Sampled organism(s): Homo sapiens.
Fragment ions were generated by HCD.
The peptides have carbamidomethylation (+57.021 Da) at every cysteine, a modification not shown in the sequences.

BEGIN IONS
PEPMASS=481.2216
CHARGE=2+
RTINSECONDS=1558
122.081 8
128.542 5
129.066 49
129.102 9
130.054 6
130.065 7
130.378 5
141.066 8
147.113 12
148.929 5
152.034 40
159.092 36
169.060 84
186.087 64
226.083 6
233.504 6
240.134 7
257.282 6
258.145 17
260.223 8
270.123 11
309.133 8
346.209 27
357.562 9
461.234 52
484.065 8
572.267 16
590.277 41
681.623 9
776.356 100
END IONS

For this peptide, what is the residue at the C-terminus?
Lysine, K.

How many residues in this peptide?
8 residues long.

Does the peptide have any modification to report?
No modification to report.

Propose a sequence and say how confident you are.
GQWEDAQK
ID confidence: near certain
Runners-up: nothing close

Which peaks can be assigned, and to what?
129.10 is y1-H2O, 147.11 is y1, 159.09 is W immonium, 169.06 is b2-NH3, 186.09 is b2, 258.15 is y2-NH3, 346.21 is y3, 461.23 is y4, 572.27 is y5-H2O, 590.28 is y5, 776.36 is y6

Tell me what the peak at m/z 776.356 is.
That's y6 at m/z 776.356, in other words the last 6 residues (WEDAQK), charge 1+.